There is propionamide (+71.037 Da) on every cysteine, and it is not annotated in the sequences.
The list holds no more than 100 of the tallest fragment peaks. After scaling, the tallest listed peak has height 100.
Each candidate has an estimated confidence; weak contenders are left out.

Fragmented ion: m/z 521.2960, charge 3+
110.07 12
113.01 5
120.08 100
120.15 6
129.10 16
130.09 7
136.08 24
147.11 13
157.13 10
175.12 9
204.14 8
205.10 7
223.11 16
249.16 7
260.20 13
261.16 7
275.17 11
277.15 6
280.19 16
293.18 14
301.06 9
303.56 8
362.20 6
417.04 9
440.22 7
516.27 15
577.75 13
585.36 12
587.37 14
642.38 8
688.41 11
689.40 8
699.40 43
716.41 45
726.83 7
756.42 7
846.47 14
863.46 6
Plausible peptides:
#1 AIRVFEFGGPEVLK (0.99)
PTMs: none
Molecular formula: C74H116N18O19
Precursor mass error: -0.2 ppm
Bond coverage: 7 of 13
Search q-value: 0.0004
Source protein: Zeta-crystallin (CRYZ, O97764)
Position in protein: 10-23
Taxon: Bos taurus
Observed mass: 1560.866 Da
Ion assignments:
y1	147.11
y2	260.20
y5	585.36
y5^2	293.18
y6	642.38
y7	699.40
y8	846.47
b5	587.37
b6	716.41
y1-H2O	129.10
y1-NH3	130.09
a2	157.13
a6	688.41
int(FG)	205.10
imm F	120.08

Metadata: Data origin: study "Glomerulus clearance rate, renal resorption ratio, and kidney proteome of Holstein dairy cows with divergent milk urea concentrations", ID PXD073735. The material is from Bos taurus. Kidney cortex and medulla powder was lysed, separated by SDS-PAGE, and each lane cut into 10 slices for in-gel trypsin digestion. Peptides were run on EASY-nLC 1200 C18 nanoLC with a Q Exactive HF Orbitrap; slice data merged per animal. The proteins underwent trypsin digestion. Spectra were acquired on Q Exactive HF.